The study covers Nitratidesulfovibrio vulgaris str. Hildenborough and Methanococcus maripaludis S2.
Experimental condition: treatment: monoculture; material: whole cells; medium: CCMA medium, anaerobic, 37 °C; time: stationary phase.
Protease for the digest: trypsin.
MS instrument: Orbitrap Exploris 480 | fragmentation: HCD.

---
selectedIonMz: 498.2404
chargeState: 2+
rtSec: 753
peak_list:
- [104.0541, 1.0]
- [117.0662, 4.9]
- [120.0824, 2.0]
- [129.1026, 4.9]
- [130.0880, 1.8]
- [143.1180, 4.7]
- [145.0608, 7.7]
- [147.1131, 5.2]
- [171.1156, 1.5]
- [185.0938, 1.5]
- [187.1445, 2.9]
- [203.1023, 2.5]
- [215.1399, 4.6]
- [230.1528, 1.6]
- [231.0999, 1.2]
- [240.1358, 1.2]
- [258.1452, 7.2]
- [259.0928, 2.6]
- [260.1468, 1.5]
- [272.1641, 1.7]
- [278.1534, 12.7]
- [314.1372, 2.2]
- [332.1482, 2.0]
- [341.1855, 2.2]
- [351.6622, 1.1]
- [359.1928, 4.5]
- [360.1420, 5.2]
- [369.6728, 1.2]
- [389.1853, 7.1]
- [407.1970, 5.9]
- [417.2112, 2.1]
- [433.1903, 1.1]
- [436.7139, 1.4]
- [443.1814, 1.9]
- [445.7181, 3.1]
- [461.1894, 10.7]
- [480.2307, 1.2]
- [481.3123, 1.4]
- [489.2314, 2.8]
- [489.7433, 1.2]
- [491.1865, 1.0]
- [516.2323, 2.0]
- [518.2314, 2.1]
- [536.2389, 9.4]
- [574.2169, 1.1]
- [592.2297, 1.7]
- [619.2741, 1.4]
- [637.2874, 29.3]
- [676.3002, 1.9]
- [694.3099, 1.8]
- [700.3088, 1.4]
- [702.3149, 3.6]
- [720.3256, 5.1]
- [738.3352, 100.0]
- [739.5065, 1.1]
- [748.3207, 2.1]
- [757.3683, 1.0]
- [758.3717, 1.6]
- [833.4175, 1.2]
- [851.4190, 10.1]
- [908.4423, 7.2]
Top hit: SGITTEEMK (0.99)
Chemical formula: C40H70N10O17S; Monoisotopic mass: 994.4641 Da; Explained intensity: 87%; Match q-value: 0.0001; From protein: Phosphomethylpyrimidine synthase (thiC, P61428); Residues: 9-17; Taxon: Methanococcus maripaludis; Residues the ladder does not order: none
Fragment annotation: 738.3352 is y6; 637.2874 is y5; 278.1534 is y2; 461.1894 is internal-TTEE; 851.4190 is y7; 536.2389 is y4; 145.0608 is b2; 258.1452 is b3; 908.4423 is y8; 389.1853 is y3-H2O; 407.1970 is y3; 360.1420 is internal-TEE; 147.1131 is y1; 720.3256 is y6-H2O; 129.1026 is y1-H2O; 117.0662 is a2; 215.1399 is internal-IT; 359.1928 is b4; 445.7181 is y8-H2O²⁺; 187.1445 is internal-IT-CO; 489.2314 is precursor-H2O²⁺; 259.0928 is internal-EE; 203.1023 is internal-TT; 341.1855 is b4-H2O; 314.1372 is internal-TTE-H2O; 518.2314 is y4-H2O; 417.2112 is y7-H2O²⁺; 332.1482 is internal-TTE; 130.0880 is y1-NH3; 230.1528 is a3; 185.0938 is internal-TT-H2O; 619.2741 is y5-H2O; 369.6728 is y6²⁺; 231.0999 is internal-TE; 240.1358 is b3-H2O; 104.0541 is Imm-M